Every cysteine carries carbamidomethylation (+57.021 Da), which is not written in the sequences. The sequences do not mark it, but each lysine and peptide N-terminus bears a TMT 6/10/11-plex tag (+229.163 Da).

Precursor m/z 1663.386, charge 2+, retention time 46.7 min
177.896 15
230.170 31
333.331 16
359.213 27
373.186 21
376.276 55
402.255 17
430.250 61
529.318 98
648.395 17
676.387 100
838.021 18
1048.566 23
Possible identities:
  EAVFPFQPGSVAEVCITFDQANLTVK | 60%
Peak assignments: 230.170 is cleaved tag, 359.213 is b_1, 373.186 is int. PFQ, 376.276 is y_1, 402.255 is a_2, 430.250 is b_2, 529.318 is b_3, 648.395 is a_4, 676.387 is b_4, 1048.566 is b_7

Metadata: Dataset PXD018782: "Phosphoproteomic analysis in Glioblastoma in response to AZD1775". Source species: Homo sapiens. Enzyme: trypsin. Peptides were fragmented with HCD.